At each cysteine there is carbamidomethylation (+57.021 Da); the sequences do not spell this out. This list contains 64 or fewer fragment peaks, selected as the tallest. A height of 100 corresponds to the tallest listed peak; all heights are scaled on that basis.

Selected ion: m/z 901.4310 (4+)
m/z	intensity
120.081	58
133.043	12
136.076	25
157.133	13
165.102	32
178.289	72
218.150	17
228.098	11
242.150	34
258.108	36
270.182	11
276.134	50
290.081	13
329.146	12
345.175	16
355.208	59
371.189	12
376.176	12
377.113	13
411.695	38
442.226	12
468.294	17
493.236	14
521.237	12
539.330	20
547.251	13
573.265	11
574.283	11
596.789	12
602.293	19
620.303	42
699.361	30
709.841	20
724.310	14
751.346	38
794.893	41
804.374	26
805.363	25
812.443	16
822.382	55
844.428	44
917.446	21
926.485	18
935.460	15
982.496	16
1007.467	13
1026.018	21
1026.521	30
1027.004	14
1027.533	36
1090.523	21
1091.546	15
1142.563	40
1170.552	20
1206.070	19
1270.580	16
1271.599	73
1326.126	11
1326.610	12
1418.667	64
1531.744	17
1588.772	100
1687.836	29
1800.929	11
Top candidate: FQSSAVMALQEACESYLVGLFEDTNLCAIHAK (confidence 0.99)
Theoretical neutral mass: 3601.6891 Da | Mass error: +1.6 ppm | Matched intensity: 83% | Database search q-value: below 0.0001 | Source protein: Histone H3 (H3f4, A0A8I4SYN6) | Residues: 85-116 | Taxon: Mus musculus
Interpreted peaks: 120.081 is imm. F, 133.043 is imm. C(cam), 136.076 is imm. Y, 218.150 is y2, 242.150 is internal-LQ, 258.108 is internal-QE, 270.182 is internal-LVG, 276.134 is b2, 290.081 is internal-CE, 329.146 is internal-QEA, 345.175 is internal-SSAV, 355.208 is y3, 371.189 is internal-LQE, 377.113 is internal-CES, 442.226 is internal-ALQE, 468.294 is y4, 493.236 is a5, 521.237 is b5, 539.330 is y5, 602.293 is b6-18, 620.303 is b6, 699.361 is y6, 709.841 is y12^2, 751.346 is b7, 794.893 is y14^2, 804.374 is y21^3, 805.363 is b8-17, 812.443 is y7, 822.382 is b8, 844.428 is y15^2, 917.446 is b9-18, 926.485 is y8, 935.460 is b9, 982.496 is y17^2, 1026.018 is y18^2, 1026.521 is y18^2 13C, 1027.533 is y9, 1090.523 is y19^2, 1142.563 is y10, 1170.552 is y20^2, 1206.070 is y21^2, 1270.580 is y22^2, 1271.599 is y11, 1326.126 is y23-17^2, 1418.667 is y12, 1531.744 is y13, 1588.772 is y14, 1687.836 is y15, 1800.929 is y16

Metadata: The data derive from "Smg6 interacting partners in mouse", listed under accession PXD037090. Origin (species): Mus musculus. The sample: material: chromatoid body from testis; genotype: Smg6 germ-cell conditional knockout (Ngn3-Cre); extract: DDX4 immunoprecipitation (chromatoid body isolation). Enzyme used for proteolysis: trypsin. Note that the data were acquired on LTQ Orbitrap Elite with HCD fragmentation.